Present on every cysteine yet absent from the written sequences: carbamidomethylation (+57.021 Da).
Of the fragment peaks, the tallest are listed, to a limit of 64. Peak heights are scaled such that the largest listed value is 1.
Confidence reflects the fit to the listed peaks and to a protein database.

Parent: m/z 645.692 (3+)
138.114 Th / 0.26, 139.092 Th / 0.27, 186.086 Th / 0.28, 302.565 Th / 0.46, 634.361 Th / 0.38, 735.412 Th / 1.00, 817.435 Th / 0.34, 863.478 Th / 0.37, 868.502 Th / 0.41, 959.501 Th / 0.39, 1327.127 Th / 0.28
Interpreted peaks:
y6: 634.36
y7 +T: 735.41
y8 +Q: 863.48
b8: 817.44
b10 +AA: 959.50
int GQ: 186.09
Peptide matches:
#1 HPINLGQGAALQTGIAFAR	highly likely
Chemical formula: C86H139N27O24; Share of listed intensity explained: 62%; Backbone bonds with an ion: 5 of 18; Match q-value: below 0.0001; Protein match: Glycosyltransferase family 2 protein (NMQ05_11430, A0ACD4B2H2); Order not fixed by the main ion series: H1-G8, G14-R19

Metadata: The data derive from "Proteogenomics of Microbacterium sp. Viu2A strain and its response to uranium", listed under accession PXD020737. Source species: Microbacterium sp. Recorded for this sample: strain: Viu2A. Proteolytic enzyme: trypsin. MS instrument: Q Exactive HF.